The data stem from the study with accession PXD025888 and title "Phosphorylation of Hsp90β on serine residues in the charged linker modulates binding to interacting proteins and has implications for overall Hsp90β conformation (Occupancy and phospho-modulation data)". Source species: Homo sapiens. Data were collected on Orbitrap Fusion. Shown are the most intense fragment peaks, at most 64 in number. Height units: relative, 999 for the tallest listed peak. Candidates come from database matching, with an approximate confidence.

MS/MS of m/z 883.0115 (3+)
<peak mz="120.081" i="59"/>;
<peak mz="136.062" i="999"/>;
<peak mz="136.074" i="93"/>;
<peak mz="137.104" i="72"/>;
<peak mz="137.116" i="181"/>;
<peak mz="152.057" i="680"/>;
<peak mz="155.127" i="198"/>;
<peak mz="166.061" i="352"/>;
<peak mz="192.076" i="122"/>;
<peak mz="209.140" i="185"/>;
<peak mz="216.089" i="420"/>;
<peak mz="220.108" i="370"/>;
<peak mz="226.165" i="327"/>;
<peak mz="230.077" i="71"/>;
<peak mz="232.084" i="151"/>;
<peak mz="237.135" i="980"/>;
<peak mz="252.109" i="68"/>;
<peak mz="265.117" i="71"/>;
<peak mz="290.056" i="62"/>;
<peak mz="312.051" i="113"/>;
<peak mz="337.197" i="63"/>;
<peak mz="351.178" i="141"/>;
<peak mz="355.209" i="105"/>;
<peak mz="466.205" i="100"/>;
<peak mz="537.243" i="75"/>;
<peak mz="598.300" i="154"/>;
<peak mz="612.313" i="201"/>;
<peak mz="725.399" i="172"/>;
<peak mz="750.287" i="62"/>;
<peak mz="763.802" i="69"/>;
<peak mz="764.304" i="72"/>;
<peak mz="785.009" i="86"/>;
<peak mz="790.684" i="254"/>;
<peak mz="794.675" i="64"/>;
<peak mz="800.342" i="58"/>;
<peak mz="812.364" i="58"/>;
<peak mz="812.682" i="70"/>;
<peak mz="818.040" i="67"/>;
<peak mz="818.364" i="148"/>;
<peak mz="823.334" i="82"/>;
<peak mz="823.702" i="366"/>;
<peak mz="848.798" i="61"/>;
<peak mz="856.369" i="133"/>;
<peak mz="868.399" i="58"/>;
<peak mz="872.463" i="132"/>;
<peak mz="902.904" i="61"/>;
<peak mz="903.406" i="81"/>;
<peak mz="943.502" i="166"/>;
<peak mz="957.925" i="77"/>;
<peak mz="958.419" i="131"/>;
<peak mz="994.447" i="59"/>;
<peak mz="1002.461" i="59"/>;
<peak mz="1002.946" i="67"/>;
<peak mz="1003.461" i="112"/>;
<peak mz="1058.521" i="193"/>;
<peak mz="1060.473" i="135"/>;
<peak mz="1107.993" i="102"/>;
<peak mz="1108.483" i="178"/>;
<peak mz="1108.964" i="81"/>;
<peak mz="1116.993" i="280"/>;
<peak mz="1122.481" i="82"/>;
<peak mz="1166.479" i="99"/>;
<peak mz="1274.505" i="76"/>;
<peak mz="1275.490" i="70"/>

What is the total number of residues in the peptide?
It contains 22 residues.

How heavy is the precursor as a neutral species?
The neutral mass is 2646.013 Da, from (m/z − 1.00728) × 3.

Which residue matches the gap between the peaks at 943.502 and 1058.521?
They sit 115.019 apart, and that matches aspartate (D) (residue mass 115.027).

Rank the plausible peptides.
VHNDAQS(+79.97)FDY(+79.97)DHDAFLGAEEAK(+8.01)
Confidence: 0.99
Lower-ranked matches: nothing close

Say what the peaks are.
y1 = 155.13; y2 = 226.17; y3 = 355.21; y6 = 612.31; y7 = 725.40; y8 = 872.46; y9 = 943.50; y10 = 1058.52; y11 2+ = 598.30; b2 = 237.14; b3 = 351.18; b4 = 466.21; b5 = 537.24; y1-H2O = 137.12; y3-H2O = 337.20; a2 = 209.14; Imm-F = 120.08; Imm-Y = 136.07

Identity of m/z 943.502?
Peak at m/z 943.502, assigned y9: the last 9 residues (AFLGAEEAK), charge 1+.

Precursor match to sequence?
The calculated value is m/z 883.0137, and the resulting error is -2.5 ppm.

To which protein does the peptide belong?
Calumenin (CALU, O43852), residues 38 to 59.

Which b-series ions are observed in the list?
b2, b3, b4 and b5.